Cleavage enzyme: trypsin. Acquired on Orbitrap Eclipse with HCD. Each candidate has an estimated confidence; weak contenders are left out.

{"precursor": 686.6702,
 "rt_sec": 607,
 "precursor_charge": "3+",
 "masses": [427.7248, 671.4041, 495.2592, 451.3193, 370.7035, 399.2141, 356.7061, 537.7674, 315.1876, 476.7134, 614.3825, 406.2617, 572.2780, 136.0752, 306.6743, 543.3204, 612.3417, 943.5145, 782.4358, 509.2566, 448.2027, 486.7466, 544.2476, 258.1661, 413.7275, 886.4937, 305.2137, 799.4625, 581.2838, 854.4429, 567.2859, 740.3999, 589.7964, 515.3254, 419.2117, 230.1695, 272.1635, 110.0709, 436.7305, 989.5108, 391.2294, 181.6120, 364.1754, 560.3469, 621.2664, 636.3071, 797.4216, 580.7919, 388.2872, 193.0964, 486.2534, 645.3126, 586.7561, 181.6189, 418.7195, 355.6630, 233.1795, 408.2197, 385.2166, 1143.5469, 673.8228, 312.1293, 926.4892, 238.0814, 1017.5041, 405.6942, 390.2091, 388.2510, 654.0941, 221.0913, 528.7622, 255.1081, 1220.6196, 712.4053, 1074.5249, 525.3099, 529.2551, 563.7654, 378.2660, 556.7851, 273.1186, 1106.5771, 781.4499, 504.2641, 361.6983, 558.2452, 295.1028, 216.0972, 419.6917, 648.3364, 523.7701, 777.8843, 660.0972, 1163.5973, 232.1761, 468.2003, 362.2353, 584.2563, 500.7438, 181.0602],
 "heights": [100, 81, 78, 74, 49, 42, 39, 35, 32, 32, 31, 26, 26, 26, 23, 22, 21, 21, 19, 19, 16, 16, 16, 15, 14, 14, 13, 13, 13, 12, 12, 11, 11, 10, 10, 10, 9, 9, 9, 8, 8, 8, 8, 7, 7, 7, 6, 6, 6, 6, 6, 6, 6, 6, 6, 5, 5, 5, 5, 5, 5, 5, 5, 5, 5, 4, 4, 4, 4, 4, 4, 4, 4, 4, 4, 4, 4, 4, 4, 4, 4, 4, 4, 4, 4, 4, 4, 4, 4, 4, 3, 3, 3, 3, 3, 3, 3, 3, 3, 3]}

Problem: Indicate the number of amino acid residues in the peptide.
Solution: Number of residues: 13.

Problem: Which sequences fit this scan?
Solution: (tmtpro)-THS(ph)QGGYGSQGYK(tmtpro) (very high)

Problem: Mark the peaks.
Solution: b6-H3PO4^2 (427.7248), y3 (671.4041), y1 (451.3193), b4-H3PO4^2 (370.7035), b5-H3PO4^2 (399.2141), b8-H3PO4^2 (537.7674), b6^2 (476.7134), y2 (614.3825), b1 (406.2617), immonium Y (136.0752), b3-H3PO4^2 (306.6743), b2 (543.3204), b3-H3PO4 (612.3417), y6 (943.5145), y4-NH3 (782.4358), b7-H3PO4^2 (509.2566), b5^2 (448.2027), y5 (886.4937), intact tag (305.2137), y4 (799.4625), b9-H3PO4^2 (581.2838), b6-H3PO4 (854.4429), b4-H3PO4 (740.3999), a2 (515.3254), b2^2 (272.1635), immonium H (110.0709), b9-H2O^2 (621.2664), b5-H3PO4 (797.4216), int(GY-CO) (193.0964), b10-H3PO4^2 (645.3126), b8^2 (586.7561), b3^2 (355.6630), b11-H3PO4^2 (673.8228), y6-NH3 (926.4892), b7-H3PO4 (1017.5041), int(GY) (221.0913), int(GSQ-H2O) (255.1081), y9 (1220.6196), b8-H3PO4 (1074.5249), b2-H2O (525.3099), a1 (378.2660), int(GSQ) (273.1186), y7 (1106.5771), y4-H2O (781.4499), b7^2 (558.2452), int(SQ) (216.0972), b4^2 (419.6917), y12-H3PO4^2 (777.8843), y8 (1163.5973), b6-NH3^2 (468.2003)

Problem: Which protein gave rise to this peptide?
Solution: Phenylalanine--tRNA ligase alpha subunit (FARSA, Q9Y285), residues 299 to 311.

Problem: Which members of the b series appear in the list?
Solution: b1, b2, b3, b4, b5, b6, b7 and b8.

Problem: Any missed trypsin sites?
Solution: No missed sites.

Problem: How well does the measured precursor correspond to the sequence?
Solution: The mass error is +1.1 ppm, as the calculated m/z is 686.6694.